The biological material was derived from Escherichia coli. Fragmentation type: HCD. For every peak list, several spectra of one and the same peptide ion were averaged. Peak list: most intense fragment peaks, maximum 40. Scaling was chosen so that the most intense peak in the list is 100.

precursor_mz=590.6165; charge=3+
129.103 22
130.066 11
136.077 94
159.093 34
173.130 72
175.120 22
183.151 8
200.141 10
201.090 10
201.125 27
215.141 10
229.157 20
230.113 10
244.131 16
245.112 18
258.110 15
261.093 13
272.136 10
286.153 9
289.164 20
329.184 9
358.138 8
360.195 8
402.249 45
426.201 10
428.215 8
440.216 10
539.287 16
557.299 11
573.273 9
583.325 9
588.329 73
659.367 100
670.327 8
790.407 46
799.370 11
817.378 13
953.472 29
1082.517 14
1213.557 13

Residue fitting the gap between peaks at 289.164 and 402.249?
Observed 113.085, residue mass 113.084, matched to leucine or isoleucine (L/I).

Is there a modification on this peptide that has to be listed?
No reportable modification.

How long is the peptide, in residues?
15 residues long.

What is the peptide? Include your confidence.
TVAEGVMEYMAWLNR
Reliability: 99%

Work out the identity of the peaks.
136.077	Imm-Y
159.093	Imm-W
173.130	a2
175.120	y1
201.090	AE internal
201.125	b2
258.110	AEG internal
261.093	ME internal
272.136	y2-NH3
286.153	y4-NH3^2
289.164	y2
402.249	y3
440.216	b5-H2O
539.287	b6-H2O
557.299	b6
588.329	y4
659.367	y5
670.327	b7-H2O
790.407	y6
799.370	b8-H2O
817.378	b8
953.472	y7
1082.517	y8
1213.557	y9